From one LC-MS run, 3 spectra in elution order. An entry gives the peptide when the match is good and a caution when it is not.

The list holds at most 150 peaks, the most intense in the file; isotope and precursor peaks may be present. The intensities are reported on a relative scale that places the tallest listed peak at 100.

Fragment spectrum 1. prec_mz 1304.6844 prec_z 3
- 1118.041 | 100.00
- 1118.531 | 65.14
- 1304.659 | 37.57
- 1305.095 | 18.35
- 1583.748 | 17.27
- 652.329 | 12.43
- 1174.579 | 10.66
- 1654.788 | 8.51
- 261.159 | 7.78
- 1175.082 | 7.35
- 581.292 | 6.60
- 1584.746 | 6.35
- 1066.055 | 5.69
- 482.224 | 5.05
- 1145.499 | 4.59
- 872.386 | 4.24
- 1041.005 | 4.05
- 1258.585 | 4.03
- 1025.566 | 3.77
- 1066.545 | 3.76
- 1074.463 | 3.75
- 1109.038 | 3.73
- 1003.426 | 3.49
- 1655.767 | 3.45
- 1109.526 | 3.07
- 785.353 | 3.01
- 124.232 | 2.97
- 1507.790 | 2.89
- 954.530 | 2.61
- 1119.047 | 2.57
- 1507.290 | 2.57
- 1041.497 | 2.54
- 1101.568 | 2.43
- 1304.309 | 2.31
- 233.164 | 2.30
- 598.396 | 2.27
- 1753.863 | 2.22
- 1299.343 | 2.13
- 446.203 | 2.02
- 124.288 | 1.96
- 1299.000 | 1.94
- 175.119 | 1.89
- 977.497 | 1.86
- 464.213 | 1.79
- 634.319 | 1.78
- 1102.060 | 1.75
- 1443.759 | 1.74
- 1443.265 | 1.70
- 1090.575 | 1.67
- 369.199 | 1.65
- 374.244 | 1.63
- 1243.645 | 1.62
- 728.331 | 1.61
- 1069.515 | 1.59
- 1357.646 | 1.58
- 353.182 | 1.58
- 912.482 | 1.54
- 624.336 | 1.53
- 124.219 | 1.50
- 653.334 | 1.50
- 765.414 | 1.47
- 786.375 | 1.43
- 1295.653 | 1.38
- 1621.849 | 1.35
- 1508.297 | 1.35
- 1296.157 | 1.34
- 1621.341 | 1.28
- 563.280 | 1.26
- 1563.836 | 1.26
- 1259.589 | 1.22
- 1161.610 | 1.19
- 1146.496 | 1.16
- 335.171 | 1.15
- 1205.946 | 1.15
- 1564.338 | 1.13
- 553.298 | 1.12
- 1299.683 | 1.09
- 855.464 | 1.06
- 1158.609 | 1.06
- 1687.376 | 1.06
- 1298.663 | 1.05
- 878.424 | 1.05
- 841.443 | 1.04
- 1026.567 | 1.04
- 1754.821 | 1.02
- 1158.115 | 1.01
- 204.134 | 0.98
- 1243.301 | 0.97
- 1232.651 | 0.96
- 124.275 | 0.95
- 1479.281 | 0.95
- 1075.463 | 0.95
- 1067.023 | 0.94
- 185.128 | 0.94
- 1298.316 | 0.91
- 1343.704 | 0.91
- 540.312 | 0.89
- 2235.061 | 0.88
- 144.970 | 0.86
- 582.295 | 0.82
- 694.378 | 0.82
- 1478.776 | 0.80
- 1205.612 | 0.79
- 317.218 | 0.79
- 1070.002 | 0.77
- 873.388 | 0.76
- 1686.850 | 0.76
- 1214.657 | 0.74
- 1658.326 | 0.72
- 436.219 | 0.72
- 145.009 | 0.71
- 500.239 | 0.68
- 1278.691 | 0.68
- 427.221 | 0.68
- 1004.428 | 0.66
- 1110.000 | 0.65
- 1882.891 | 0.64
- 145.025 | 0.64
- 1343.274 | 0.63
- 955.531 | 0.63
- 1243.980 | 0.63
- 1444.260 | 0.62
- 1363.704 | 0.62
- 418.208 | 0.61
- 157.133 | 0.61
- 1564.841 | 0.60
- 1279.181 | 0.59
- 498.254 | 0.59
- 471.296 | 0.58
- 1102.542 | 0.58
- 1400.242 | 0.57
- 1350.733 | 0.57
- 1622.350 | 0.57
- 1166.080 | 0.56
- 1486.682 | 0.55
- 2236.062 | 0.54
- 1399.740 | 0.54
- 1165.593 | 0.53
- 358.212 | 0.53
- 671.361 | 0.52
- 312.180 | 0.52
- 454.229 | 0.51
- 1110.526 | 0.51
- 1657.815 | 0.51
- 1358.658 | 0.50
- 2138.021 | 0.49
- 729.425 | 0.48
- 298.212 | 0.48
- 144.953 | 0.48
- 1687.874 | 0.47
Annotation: 204.134 (y2); 317.218 (y3); 598.396 (y6); 729.425 (y7); 1066.055 (y20++); 1101.568 (y21++); 1158.115 (y22++); 1214.657 (y23++); 1278.691 (y24++); 1399.740 (y26++); 1443.265 (y27++); 1478.776 (y28++); 1507.290 (y29++); 1563.836 (y30++); 1621.341 (y31++); 1686.850 (y32++); 1205.612 (y34+++); 185.128 (b2); 298.212 (b3); 540.312 (b5); 671.361 (b6); 786.375 (b7); 1657.815 (b31++); 157.133 (a2); 1102.060 (y21++ isotope); 1158.609 (y22++ isotope); 1205.946 (y34+++ isotope); 1279.181 (y24++ isotope); 1400.242 (y26++ isotope); 1443.759 (y27++ isotope); 1444.260 (y27++ 2nd isotope); 1479.281 (y28++ isotope); 1507.790 (y29++ isotope); 1508.297 (y29++ 2nd isotope); 1564.338 (y30++ isotope); 1564.841 (y30++ 2nd isotope); 1621.849 (y31++ isotope); 1622.350 (y31++ 2nd isotope); 1658.326 (b31++ isotope)
First choice: ALLNQMDLGASLEQLLAPGKANSFRDSENVMPALLGK
Chance of being right: 60%
Alternatives: another sequence or form [40%]
Likely interfering peptide: LFIPGPTEVAPEVLAAMSGPMMGHR, 2+, precursor 1304.66. Ions: 175.119 (y1); 261.159 (b2); 312.180 (y2); 369.199 (y3); 374.244 (b3); 471.296 (b4); 500.239 (y4); 728.331 (y6); 785.353 (y7); 855.464 (b8); 872.386 (y8); 954.530 (b9); 1003.426 (y9); 1025.566 (b10); 1074.463 (y10); 1145.499 (y11); 1258.585 (y12); 1350.733 (b13); 1357.646 (y13); 1583.748 (y15); 1654.788 (y16); 1753.863 (y17); 1882.891 (y18); 2138.021 (y21); 2235.061 (y22)

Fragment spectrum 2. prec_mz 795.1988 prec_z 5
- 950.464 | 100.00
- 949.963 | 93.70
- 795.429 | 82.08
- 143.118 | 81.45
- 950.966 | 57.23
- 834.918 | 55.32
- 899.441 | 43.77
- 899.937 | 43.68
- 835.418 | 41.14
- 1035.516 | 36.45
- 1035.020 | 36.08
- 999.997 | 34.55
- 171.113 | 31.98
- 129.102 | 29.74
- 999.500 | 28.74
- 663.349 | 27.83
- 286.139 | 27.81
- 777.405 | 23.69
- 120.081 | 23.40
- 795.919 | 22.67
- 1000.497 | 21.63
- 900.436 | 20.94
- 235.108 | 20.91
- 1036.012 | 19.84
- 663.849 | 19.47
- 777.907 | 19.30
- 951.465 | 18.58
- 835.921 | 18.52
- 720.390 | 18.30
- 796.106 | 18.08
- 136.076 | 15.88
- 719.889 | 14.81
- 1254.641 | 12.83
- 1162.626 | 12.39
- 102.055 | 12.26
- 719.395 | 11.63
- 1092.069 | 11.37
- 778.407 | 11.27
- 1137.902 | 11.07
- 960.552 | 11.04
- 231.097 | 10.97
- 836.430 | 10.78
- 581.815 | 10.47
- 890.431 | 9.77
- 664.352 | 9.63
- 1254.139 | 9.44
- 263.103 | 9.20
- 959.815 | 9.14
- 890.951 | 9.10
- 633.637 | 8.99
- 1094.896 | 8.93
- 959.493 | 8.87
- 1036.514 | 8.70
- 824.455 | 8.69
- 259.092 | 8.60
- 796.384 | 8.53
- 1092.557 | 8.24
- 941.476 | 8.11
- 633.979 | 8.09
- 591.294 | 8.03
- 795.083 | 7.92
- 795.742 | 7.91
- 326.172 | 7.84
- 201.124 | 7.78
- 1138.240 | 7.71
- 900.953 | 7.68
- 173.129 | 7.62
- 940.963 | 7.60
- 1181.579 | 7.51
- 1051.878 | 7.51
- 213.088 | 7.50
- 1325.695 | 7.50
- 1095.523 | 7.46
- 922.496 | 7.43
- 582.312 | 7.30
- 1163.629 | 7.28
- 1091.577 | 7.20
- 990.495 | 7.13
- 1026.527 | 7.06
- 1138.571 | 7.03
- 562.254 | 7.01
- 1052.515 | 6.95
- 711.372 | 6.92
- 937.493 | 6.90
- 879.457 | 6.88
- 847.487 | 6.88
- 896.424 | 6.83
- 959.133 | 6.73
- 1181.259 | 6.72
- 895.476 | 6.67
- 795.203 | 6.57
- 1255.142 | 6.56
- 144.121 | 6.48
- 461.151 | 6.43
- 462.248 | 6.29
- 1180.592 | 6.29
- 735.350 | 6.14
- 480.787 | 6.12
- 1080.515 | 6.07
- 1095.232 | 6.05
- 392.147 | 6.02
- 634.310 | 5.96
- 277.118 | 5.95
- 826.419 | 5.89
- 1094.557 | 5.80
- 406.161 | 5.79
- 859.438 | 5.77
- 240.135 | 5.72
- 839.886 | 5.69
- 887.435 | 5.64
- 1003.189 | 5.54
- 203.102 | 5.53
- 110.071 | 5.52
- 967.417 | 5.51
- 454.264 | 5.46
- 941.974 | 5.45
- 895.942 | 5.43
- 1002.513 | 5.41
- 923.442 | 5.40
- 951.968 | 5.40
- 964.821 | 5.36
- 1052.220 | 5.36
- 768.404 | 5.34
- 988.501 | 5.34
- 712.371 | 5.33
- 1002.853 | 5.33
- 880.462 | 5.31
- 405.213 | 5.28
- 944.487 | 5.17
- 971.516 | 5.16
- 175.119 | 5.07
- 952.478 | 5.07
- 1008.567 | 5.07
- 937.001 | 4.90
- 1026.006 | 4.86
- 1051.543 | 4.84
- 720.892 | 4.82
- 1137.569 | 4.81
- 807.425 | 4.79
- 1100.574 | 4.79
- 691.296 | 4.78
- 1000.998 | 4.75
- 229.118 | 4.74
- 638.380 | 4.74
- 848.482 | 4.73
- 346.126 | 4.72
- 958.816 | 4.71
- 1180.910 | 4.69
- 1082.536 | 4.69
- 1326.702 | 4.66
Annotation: 175.119 (y1); 462.248 (y4); 591.294 (y5); 719.395 (y6); 847.487 (y7); 960.552 (y8); 480.787 (y8++); 1162.626 (y10); 581.815 (y10++); 1325.695 (y11); 663.349 (y11++); 719.889 (y12++); 777.405 (y13++); 834.918 (y14++); 899.441 (y15++); 949.963 (y16++); 633.637 (y16+++); 999.500 (y17++); 1035.020 (y18++); 1091.577 (y19++); 1254.139 (y22++); 964.821 (y25+++); 1002.513 (y26+++); 1051.543 (y27+++); 1094.557 (y28+++); 1137.569 (y29+++); 1180.592 (y30+++); 171.113 (b2); 286.139 (b3); 562.254 (b5); 691.296 (b6); 967.417 (b8); 895.942 (b15++); 711.372 (y12-NH3++); 768.404 (y13-H2O++); 826.419 (y14-NH3++); 890.431 (y15-H2O++); 940.963 (y16-H2O++); 990.495 (y17-H2O++); 1026.006 (y18-H2O++); 1082.536 (y19-H2O++); 143.118 (a2); 173.129 (internal VT-CO); 201.124 (internal VT); 203.102 (internal TE-CO); 213.088 (internal PD); 229.118 (internal LD); 231.097 (internal TE); 235.108 (internal DF-CO); 259.092 (internal EE); 263.103 (internal DF); 277.118 (internal FE); 326.172 (internal PDI); 346.126 (internal TED); 392.147 (internal DFE); 406.161 (internal FEE); 454.264 (internal KPDI); 461.151 (internal TEDD); 102.055 (E immonium); 120.081 (F immonium); 136.076 (Y immonium); 144.121 (a2 isotope); 582.312 (y10++ isotope); 663.849 (y11++ isotope); 664.352 (y11++ 2nd isotope); 720.390 (y12++ isotope); 720.892 (y12++ 2nd isotope); 777.907 (y13++ isotope); 778.407 (y13++ 2nd isotope); 835.418 (y14++ isotope); 835.921 (y14++ 2nd isotope); 836.430 (y14++ 3rd isotope); 848.482 (y7 isotope); 899.937 (y15++ isotope); 900.436 (y15++ 2nd isotope); 950.464 (y16++ isotope); 950.966 (y16++ 2nd isotope); 951.465 (y16++ 3rd isotope); 999.997 (y17++ isotope); 1000.497 (y17++ 2nd isotope); 1000.998 (y17++ 3rd isotope); 1002.853 (y26+++ isotope); 1003.189 (y26+++ 2nd isotope); 1035.516 (y18++ isotope); 1036.012 (y18++ 2nd isotope); 1036.514 (y18++ 3rd isotope); 1051.878 (y27+++ isotope); 1052.220 (y27+++ 2nd isotope); 1094.896 (y28+++ isotope); 1095.232 (y28+++ 2nd isotope); 1137.902 (y29+++ isotope); 1138.240 (y29+++ 2nd isotope); 1138.571 (y29+++ 3rd isotope); 1163.629 (y10 isotope); 1254.641 (y22++ isotope); 1255.142 (y22++ 2nd isotope); 1326.702 (y11 isotope)
First choice: GLDFEEEFLQEKPDILAVTEDDLYSDIKKELCAR
Chance of being right: 99%
Alternatives: n/a
Mods: none; Elemental formula: C176H275N41O61S; Bonds covered: 25 of 33; Protein: Cytidyltransferase-related domain protein (Amuc_1591, B2ULM4); Location: 78-111; Protein's organism: Akkermansia muciniphila; Residues whose order the peaks leave open: G1-L2, Q10-K12, P13-I15, S25-D26, L31-A33

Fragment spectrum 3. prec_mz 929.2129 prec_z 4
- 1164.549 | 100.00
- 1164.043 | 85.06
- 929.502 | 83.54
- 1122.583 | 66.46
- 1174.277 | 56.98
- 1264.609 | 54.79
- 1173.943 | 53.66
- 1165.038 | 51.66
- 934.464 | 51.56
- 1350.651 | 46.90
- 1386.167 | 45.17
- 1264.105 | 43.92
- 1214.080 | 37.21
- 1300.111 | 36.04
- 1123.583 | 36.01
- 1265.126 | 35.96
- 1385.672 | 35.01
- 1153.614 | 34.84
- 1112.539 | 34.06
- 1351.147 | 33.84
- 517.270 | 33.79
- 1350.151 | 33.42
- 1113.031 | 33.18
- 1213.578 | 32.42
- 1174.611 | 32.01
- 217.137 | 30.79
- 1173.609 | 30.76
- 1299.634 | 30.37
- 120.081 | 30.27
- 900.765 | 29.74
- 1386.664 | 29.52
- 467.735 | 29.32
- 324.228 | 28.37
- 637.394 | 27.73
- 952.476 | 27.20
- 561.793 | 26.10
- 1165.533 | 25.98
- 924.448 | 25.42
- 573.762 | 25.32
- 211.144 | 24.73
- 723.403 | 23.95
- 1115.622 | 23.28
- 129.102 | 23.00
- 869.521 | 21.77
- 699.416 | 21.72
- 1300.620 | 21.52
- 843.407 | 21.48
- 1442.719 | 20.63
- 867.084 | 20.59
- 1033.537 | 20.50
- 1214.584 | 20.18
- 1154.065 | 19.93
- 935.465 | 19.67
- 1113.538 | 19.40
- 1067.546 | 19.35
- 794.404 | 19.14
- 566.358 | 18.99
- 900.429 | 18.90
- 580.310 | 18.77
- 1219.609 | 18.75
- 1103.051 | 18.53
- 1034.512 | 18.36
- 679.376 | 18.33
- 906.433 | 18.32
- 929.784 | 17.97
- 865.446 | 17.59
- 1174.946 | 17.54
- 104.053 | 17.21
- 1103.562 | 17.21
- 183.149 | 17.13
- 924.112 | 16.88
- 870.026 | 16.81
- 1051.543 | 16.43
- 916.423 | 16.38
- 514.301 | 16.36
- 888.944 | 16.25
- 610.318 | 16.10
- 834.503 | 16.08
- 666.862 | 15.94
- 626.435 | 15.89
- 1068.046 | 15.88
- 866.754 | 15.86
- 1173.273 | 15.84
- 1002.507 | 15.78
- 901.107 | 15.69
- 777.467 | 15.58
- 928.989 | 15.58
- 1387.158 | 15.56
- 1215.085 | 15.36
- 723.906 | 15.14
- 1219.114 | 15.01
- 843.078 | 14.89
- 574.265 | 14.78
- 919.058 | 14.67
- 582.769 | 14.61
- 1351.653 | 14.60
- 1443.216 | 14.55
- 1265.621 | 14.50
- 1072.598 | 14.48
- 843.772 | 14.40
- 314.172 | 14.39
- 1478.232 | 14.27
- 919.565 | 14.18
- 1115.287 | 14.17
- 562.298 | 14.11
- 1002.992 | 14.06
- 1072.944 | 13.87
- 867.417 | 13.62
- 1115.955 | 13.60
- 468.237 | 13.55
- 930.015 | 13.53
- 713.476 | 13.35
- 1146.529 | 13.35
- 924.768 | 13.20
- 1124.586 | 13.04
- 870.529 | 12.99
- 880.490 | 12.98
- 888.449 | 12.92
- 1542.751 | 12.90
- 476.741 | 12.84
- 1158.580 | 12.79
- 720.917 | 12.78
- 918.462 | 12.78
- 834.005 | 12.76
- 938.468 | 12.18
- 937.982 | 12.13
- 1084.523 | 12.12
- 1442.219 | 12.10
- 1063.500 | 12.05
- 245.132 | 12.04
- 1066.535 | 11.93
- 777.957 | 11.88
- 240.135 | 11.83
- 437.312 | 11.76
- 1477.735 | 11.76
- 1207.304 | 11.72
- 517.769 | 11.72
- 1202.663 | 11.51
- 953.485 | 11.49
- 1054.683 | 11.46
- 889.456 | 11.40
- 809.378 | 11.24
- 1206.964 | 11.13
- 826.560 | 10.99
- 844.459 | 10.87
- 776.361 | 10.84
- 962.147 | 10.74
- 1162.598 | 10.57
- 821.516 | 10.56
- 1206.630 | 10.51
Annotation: 514.301 (y4); 699.416 (y6); 1202.663 (y10); 1067.546 (y19++); 1103.051 (y20++); 1153.614 (y21++); 1219.114 (y22++); 916.423 (b10); 1063.500 (b11); 582.769 (b12++); 1146.529 (b12-H2O); 573.762 (b12-H2O++); 104.053 (M immonium); 120.081 (F immonium); 574.265 (b12-H2O++ isotope); 1068.046 (y19++ isotope); 1103.562 (y20++ isotope); 1219.609 (y22++ isotope)
First choice: TGRAEASGDAFTIMTADELDFAAAVENFIGKPIER
Chance of being right: 90%
Alternatives: n/a
Mods: none; Elemental formula: C162H253N43O55S; Bonds covered: 10 of 34; Protein: DEAD/DEAH box helicase domain protein (Amuc_2025, B2UP64); Location: 331-365; Protein's organism: Akkermansia muciniphila; Residues whose order the peaks leave open: T1-A10, D17-V25, E26-I29, G30-K31, P32-R35

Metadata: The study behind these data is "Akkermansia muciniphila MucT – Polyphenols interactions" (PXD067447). Biological source: Akkermansia muciniphila ATCC BAA-835. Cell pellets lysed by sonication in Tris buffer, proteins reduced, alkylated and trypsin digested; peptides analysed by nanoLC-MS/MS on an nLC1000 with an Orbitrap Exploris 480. Recorded for this sample: strain: MucT (ATCC BAA-835); material: cells; medium: basal medium; treatment: vehicle control; time: 21 h. enzyme=trypsin. The measurements used Orbitrap Exploris 480 as the mass spectrometer and HCD for fragmentation.